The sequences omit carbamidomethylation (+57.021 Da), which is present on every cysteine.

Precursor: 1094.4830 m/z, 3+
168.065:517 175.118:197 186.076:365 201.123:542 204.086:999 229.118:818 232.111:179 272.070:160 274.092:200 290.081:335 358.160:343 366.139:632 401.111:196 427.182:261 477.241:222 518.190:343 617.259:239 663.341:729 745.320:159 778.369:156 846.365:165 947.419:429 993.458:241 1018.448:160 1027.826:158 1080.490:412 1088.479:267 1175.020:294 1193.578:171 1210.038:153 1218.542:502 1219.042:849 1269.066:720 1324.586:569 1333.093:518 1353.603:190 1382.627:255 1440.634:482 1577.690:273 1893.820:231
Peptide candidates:
1. VEECVQTSNNNISTQHSCLSSQDSVNTSR	0.99
Chemical formula: C127H209N43O55S2
Calculated mass: 3280.4321 Da
Share of listed intensity explained: 76%
Precursor neutral mass: 3280.427 Da
Residues the ladder does not order: V1-E2, N9-I12, S13-Q15, S21-Q22, S24-V25, N26-S28
Identified fragments:
175.12: y1
201.12: a2
229.12: b2
272.07: int. EC-H2O
290.08: int. EC
358.16: b3
477.24: y4
518.19: b4
617.26: b5
663.34: y6
745.32: b6
778.37: y7
846.37: b7
947.42: y17++
993.46: y9
1018.45: y27+++
1080.49: y10
1088.48: prec-H2O+++
1175.02: y21++
1193.58: y11
1210.04: y22-NH3++
1218.54: y22++
1219.04: y22++ iso1
1269.07: y23++
1324.59: y24-NH3++
1333.09: y24++
1353.60: y12
1382.63: y25++
1440.63: y13
1577.69: y14
1893.82: y17

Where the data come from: Proteins were proteolysed with trypsin. Fragmentation was carried out by HCD.